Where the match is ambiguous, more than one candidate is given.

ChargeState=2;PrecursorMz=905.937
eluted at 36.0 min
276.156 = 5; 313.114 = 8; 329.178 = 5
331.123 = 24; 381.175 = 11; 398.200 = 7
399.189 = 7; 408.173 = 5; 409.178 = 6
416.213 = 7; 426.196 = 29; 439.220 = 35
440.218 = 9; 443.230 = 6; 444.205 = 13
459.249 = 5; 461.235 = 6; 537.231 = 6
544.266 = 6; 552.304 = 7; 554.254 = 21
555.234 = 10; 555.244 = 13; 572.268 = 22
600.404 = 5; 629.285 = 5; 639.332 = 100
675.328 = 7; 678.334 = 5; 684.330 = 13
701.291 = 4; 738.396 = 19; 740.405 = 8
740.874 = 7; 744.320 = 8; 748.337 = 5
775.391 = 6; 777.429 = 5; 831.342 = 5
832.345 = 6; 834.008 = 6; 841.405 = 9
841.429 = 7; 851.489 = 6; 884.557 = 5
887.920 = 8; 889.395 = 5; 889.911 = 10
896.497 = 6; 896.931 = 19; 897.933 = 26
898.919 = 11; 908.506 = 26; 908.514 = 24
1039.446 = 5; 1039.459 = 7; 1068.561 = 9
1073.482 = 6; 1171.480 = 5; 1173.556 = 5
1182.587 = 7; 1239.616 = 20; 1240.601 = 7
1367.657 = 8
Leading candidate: ENSLQGDSELVSLYEK
P(correct): 99%
Mods: none; Calculated mass: 1809.8632 Da; Explained intensity: 59%; From protein: 3-phosphoshikimate 1-carboxyvinyltransferase (aroA, A0AAC9GI38); Stretches of unproven order: N2-S3, E15-K16
Peak annotations:
y2 276.156
b3-H2O 313.114
b3 331.123
a4 416.213
b4-H2O 426.196
y3 439.220
b4 444.205
y4 552.304
b5-H2O 554.254
b5-NH3 555.244
b5 572.268
b6 629.285
y5 639.332
y12-H2O²⁺ 675.328
y12²⁺ 684.330
y6 738.396
y13²⁺ 740.874
b7 744.320
y14-H2O²⁺ 775.391
b8 831.342
y15²⁺ 841.429
y7 851.489
precursor-H2O²⁺ 896.931
b10 1073.482
y10 1182.587
y11 1239.616
y12 1367.657

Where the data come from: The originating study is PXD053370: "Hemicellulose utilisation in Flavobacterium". This sample is of Flavobacterium sp. F52 origin. Experimental condition: material: whole cells; medium: minimal A medium with glucose. Peptides were generated by digestion with trypsin. Instrument for these spectra: Orbitrap Fusion.